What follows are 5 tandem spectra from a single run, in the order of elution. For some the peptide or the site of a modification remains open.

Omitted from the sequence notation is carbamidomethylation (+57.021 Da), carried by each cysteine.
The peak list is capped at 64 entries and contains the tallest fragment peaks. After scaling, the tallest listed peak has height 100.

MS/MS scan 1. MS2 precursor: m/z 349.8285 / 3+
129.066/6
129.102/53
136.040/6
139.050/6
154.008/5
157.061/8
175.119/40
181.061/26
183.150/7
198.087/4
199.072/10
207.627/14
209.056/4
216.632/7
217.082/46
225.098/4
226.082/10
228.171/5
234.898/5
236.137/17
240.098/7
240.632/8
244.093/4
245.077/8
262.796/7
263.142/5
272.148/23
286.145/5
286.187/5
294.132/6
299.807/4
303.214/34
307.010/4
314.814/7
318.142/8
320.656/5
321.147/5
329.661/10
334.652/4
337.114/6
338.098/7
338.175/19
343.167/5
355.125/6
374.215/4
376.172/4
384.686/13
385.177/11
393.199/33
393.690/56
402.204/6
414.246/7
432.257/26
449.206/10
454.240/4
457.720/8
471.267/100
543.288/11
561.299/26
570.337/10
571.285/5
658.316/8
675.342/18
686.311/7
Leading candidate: DEQNEEKR
Assignment confidence: almost certain, 99%
Other contenders: n/a
Labelled peaks: y6-NH3++ (393.690) | a2 (217.082) | y1 (175.119) | y2 (303.214) | y6-H2O++ (393.199) | y3 (432.257) | y4 (561.299) | y4-H2O++ (272.148) | y5++ (338.175) | y5 (675.342) | y3-H2O++ (207.627) | y4-H2O (543.288) | int. NE-H2O (226.082) | y5-NH3++ (329.661) | y7-H2O++ (457.720) | y5-NH3 (658.316) | b2 (245.077) | y3++ (216.632) | y3-H2O (414.246) | b3-H2O (355.125) | y6++ (402.204) | y2-NH3 (286.187) | int. NE (244.093)

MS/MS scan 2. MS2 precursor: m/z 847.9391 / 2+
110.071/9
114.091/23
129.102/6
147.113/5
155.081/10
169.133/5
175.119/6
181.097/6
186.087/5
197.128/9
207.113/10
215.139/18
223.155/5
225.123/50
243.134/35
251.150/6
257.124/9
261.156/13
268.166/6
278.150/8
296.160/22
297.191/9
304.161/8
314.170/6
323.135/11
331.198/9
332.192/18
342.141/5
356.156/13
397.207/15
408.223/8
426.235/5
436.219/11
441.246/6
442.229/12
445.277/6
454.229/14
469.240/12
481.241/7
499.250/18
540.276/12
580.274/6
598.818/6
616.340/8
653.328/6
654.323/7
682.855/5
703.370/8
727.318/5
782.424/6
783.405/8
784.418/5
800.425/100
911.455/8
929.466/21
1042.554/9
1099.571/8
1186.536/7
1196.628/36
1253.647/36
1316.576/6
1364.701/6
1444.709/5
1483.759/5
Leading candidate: [+42.0106]-VTAQGPGLEPSGNIANK
Assignment confidence: almost certain, 99%
Other contenders: n/a
Labelled peaks: y8 (800.425) | b2-H2O (225.123) | y13 (1253.647) | y12 (1196.628) | b2 (243.134) | a1 (114.091) | b3-H2O (296.160) | y9 (929.466) | a2 (215.139) | y3 (332.192) | b5 (499.250) | int. PGLE (397.207) | int. PSGN (356.156) | y2 (261.156) | int. PSGNI (469.240) | b4 (442.229) | int. PSGNIA (540.276) | int. GP (155.081) | y10 (1042.554) | int. AQG (257.124) | y8-NH3 (783.405) | y6 (616.340) | y9-H2O (911.455) | y11 (1099.571) | y7 (703.370) | b5-H2O (481.241) | b3 (314.170) | y1-H2O (129.102) | y12++ (598.818) | int. PGL (268.166) | b7 (653.328) | y4 (445.277) | int. QG (186.087) | y1 (147.113)

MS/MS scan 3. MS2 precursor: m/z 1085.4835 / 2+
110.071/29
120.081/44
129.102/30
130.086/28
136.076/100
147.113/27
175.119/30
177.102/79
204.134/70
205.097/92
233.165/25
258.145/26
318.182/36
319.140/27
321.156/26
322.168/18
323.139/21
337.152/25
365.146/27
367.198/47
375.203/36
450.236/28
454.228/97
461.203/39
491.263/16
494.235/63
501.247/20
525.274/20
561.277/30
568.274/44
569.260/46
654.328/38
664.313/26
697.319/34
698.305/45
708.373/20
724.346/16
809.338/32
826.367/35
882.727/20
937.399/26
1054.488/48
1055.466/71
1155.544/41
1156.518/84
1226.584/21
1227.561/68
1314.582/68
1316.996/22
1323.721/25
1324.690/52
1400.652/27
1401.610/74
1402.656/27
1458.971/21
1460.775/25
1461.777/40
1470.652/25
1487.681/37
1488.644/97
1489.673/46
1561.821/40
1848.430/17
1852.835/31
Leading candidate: GFLGSGYSSSATTQQEN[+0.9840]SYGK
Assignment confidence: more likely than not, 80%
Other contenders: GFLGSGYSSSATTQQ[+0.9840]ENSYGK [less likely, 20%]
The peaks do not settle the modification site.
Labelled peaks under the best match: Y immonium (136.076) | y14 (1488.644) | y4 (454.228) | b2 (205.097) | y10 (1156.518) | a2 (177.102) | y13 (1401.610) | y9 (1055.466) | y2 (204.134) | y11 (1227.561) | y12 (1314.582) | y3 (367.198) | y5 (569.260) | y6 (698.305) | F immonium (120.081) | b4 (375.203) | b3 (318.182) | y7 (826.367) | y7-NH3 (809.338) | y1-H2O (129.102) | y1-NH3 (130.086) | int. GSGY (365.146) | y1 (147.113) | int. LGS (258.145) | y8-NH3 (937.399) | b7-H2O (664.313) | y14-H2O (1470.652) | b6-H2O (501.247)

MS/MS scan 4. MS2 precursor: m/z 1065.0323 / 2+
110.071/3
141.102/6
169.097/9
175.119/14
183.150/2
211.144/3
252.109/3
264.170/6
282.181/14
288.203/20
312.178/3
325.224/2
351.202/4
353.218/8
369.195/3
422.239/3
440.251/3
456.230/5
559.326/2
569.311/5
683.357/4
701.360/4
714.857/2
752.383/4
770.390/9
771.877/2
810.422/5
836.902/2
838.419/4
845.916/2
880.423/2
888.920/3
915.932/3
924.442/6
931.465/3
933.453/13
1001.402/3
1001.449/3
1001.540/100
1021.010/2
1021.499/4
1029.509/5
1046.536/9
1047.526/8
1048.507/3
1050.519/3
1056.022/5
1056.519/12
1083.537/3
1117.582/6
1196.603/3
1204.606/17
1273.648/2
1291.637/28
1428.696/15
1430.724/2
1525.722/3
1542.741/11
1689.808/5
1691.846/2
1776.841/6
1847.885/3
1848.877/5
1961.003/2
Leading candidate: APLASFNHSSALYSNLSGHR
Assignment confidence: almost certain, 99%
Other contenders: n/a
Labelled peaks: y12 (1291.637) | y11 (1204.606) | y13 (1428.696) | y1 (175.119) | b3 (282.181) | y8 (933.453) | p-NH3++ (1056.519) | y14 (1542.741) | y7 (770.390) | y9 (1046.536) | b2 (169.097) | b4 (353.218) | y10 (1117.582) | a2 (141.102) | y16 (1776.841) | y17++ (924.442) | b3-H2O (264.170) | y4 (456.230) | p-H2O++ (1056.022) | a8 (810.422) | y19++ (1029.509) | y15 (1689.808) | y5 (569.311) | y17 isotope (1848.877) | y7-H2O (752.383) | y6 (683.357) | b7 (701.360) | b8 (838.419) | b5 (440.251) | int. NH (252.109) | H immonium (110.071) | int. PL (211.144) | b5-H2O (422.239) | y14-NH3 (1525.722) | y17-NH3++ (915.932) | b12 (1196.603) | y16++ (888.920) | y2 (312.178) | y3 (369.195) | y17 (1847.885) | int. PL-CO (183.150) | y13++ (714.857) | a4 (325.224) | y14++ (771.877) | y15-NH3++ (836.902)

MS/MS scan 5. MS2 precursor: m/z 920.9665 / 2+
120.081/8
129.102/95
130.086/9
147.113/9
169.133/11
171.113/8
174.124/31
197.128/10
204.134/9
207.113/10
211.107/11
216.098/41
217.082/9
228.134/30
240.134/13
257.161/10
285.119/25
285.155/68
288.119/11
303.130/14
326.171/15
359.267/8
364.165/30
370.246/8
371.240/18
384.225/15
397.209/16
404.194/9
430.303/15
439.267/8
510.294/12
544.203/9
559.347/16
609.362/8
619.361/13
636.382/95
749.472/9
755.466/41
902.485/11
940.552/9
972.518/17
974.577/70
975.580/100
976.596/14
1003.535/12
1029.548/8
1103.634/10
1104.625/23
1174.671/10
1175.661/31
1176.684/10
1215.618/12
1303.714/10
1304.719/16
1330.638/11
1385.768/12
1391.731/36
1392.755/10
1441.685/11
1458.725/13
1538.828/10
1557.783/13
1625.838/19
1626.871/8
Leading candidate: SQSFSEAEPQLPPAPVR with an M+1 precursor
Assignment confidence: highly likely, 85%
Other contenders: n/a
Labelled peaks: y9 isotope (975.580) | y6 (636.382) | y9 (974.577) | b2 (216.098) | b3-H2O (285.119) | y3 (371.240) | y12 isotope (1304.719) | b3 (303.130) | y6-NH3 (619.361) | int. SEA (288.119) | y11 (1174.671) | y10 (1103.634) | y2-NH3 (257.161) | y12 (1303.714) | y7 (749.472) | F immonium (120.081) | y8++ (439.267)

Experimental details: The sample analysed here came from Homo sapiens. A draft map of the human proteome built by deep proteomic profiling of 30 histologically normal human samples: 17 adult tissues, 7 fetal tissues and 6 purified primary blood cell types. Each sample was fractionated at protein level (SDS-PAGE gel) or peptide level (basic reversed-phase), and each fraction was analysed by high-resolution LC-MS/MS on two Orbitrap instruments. Sample conditions: clinical group: histologically normal; time: adult; material: urinary bladder; extract: SDS-PAGE gel protein fractionation; method: gel fractionation, LTQ Orbitrap Elite; fraction: 05. Enzyme: trypsin. Fragmentation used: HCD.